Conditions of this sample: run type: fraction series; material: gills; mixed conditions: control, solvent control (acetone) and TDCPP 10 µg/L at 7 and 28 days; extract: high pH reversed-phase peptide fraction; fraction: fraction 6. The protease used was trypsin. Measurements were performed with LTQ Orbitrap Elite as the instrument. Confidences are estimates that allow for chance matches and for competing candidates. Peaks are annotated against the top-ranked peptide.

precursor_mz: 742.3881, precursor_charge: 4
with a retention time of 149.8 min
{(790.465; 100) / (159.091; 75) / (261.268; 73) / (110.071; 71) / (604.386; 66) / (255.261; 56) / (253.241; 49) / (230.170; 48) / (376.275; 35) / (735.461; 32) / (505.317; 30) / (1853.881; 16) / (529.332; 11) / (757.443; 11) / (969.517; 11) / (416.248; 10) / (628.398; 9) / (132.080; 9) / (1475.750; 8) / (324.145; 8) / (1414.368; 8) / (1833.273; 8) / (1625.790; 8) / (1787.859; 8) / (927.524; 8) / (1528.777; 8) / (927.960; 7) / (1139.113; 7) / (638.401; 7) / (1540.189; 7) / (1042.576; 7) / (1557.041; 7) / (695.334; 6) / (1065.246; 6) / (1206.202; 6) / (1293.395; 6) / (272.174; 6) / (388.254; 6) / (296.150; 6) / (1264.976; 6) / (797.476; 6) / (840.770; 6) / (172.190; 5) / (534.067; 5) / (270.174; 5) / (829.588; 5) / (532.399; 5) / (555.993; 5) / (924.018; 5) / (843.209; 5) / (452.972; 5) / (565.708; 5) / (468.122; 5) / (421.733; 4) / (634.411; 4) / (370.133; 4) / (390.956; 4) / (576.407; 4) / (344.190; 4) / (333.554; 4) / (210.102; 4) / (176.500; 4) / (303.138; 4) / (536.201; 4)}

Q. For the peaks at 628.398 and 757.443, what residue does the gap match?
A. The observed gap, 129.045, agrees with the residue mass of glutamate (E), 129.043.

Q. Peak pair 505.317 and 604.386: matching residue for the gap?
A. The step is 99.069; valine (V) has residue mass 99.068 and matches it.

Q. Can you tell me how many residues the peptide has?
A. Its length is 20 residues.

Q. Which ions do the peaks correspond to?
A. 110.071 immonium H, 159.091 immonium W, 230.170 whole tag, 296.150 WH-CO internal, 324.145 WH internal, 376.275 y1, 388.254 a1, 416.248 b1, 505.317 y2, 529.332 b2, 604.386 y3, 628.398 b3, 757.443 b4, 790.465 y4, 927.524 y5, 1042.576 b6

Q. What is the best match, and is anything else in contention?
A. (+229.16)-WIVEERPDGTNVNNWHWVEK(+229.16)
Certainty: 99%

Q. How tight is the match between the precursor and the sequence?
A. Computed m/z 742.3883, giving -0.3 ppm error.